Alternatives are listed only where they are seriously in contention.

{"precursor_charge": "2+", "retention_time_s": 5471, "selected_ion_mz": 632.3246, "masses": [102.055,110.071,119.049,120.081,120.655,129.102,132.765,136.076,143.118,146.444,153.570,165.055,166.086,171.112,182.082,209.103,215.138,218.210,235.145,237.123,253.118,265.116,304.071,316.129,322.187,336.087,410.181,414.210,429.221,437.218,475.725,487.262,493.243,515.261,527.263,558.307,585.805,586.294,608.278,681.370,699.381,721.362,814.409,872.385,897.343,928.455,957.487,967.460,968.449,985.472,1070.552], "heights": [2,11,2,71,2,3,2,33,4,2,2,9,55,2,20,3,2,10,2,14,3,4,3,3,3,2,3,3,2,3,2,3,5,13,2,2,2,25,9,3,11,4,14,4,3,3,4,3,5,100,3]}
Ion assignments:
* 166.086 = y1
* 265.116 = b2
* 515.261 = b4
* 586.294 = b5
* 699.381 = b6
* 814.409 = b7
* 928.455 = b8
* 985.472 = b9
* 493.243 = b9^2
* 681.370 = b6-18
* 967.460 = b9-18
* 968.449 = b9-17
* 237.123 = a2
* 487.262 = a4
* 558.307 = a5
* 143.118 = int GL-28
* 171.112 = int GL
* 209.103 = int HA
* 322.187 = int IHA
* 414.210 = int YIH
* 110.071 = H immonium
* 120.081 = F immonium
* 136.076 = Y immonium
Peptide call: TYIHALDNGLF
Conf.: secure, 99%
Error: +4.0 ppm | Intensity explained: 78% | Bond coverage: 8 of 10 | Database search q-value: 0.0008 | Order taken from the database: T1-Y2, I3-H4

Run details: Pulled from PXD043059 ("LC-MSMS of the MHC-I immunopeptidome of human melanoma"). The sample analysed here came from Homo sapiens. Conditions of this sample: extract: MHC class I immunoprecipitated peptides. Protease: none. Instrument used: orbitrap.